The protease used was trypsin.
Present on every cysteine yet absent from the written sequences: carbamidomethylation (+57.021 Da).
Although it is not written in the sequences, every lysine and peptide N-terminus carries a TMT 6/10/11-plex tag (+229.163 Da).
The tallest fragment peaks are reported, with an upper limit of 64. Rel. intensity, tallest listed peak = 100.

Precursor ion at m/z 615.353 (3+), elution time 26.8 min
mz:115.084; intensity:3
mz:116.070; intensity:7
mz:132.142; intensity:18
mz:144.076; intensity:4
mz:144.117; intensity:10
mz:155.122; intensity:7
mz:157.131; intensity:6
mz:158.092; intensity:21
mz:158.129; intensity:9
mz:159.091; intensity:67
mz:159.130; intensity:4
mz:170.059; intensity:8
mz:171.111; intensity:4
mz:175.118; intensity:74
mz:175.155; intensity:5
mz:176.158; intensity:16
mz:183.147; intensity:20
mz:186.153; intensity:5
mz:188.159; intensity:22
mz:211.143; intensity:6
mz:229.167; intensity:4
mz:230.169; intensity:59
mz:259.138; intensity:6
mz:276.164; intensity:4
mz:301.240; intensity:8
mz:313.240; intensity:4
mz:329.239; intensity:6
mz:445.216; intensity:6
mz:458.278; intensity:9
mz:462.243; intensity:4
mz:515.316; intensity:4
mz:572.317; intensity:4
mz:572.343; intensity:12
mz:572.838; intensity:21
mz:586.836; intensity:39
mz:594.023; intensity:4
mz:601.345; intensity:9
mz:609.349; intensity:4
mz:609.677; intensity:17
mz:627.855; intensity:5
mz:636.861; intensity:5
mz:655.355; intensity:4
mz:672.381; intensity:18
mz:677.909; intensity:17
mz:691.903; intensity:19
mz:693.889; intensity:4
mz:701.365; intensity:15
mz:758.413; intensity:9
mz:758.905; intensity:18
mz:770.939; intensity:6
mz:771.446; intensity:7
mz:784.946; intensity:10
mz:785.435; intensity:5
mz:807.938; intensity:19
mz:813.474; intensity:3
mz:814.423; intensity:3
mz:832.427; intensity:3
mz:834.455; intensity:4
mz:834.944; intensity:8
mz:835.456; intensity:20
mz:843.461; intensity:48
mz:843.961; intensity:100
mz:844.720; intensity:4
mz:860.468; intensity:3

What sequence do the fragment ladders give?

The precursor, m/z 615.353 with charge state 3+, has neutral mass 1843.037 Da.

y series, read from the C-terminus, starting from water plus a proton (19.018):
y1 175.118: +156.100 = R
y2 276.164: +101.046 = T
y3 462.243: +186.079 = W
y5 672.381: +210.138 = possibly L/I + P (order not shown)
From the final y ion to the whole peptide (MH+): 1171.66 = a stretch that the mass alone does not identify

b series, N-terminal end first, starting from the mass of a proton (1.007):
b1 329.239: +328.232 = V with the terminal +229.16
b2 458.278: +129.039 = E
b3 572.317: +114.039 = N
b4 701.365: +129.048 = E

Joining the ladders at b 701.365 and y 672.381: 471.31 = possibly K(+229.16) + N (order not shown)

That gives VENE[471.31][210.138]WTR; these steps do not settle the rest.

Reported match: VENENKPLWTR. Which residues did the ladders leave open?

The gap of 471.31 is NK[TMT6plex], calculated 471.301.
The gap of 210.138 is PL, calculated 210.137.
The whole peptide comes to 1843.036 Da, against 1843.037 measured.

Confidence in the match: 0.99
What each peak is:
158.09,y1-NH3+
159.09,imm. W
175.12,y1+
183.15,PL-CO internal
211.14,PL internal
230.17,cleaved tag
259.14,y2-NH3+
276.16,y2+
301.24,a1+
329.24,b1+
445.22,y3-NH3+
458.28,b2+
462.24,y3+
515.32,y6++
572.32,b3+
572.34,y7++
586.84,b6++
601.35,ENK internal
609.35,prec-H2O+++
609.68,prec-NH3+++
627.86,y8-H2O++
636.86,y8++
655.36,y5-NH3+
672.38,y5+
691.90,b8++
693.89,y9++
701.37,b4+
758.41,y10++
784.95,b9++
835.46,b10++